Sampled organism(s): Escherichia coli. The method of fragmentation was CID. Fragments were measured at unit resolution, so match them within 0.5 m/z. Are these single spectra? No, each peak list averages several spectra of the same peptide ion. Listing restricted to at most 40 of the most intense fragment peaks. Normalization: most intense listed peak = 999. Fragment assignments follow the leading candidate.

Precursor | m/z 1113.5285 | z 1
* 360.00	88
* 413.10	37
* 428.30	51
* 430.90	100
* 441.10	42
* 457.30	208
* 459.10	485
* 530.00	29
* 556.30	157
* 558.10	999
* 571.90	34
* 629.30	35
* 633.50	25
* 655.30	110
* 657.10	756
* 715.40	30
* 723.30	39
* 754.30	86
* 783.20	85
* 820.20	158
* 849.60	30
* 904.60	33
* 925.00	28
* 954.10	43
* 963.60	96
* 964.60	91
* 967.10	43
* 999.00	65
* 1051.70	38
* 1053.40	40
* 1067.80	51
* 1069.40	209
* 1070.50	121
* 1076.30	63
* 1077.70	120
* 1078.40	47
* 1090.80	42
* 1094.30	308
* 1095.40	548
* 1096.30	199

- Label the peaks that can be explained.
  b5 = 558.10 | b6 = 657.10 | precursor-H2O = 1095.40 | b4 = 459.10 | y3 = 457.30 | b7 = 820.20 | y4 = 556.30 | y5 = 655.30 | b3 = 360.00 | y6 = 754.30 | b4-H2O = 441.10

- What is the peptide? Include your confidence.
  C[+39.9949]SEVVVYFK [0.99]

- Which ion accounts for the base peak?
  What appears at m/z 558.10 is b5, namely the first 5 residues (CSEVV), charge 1+.

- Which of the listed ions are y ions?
  y3, y4, y5 and y6.

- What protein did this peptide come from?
  Glucose-6-phosphate 1-dehydrogenase (zwf, P0AC53), residues 345 to 353.

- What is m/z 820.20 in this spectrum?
  The peak at m/z 820.20 is assigned to b7, which represents the first 7 residues (CSEVVVY), charge 1+.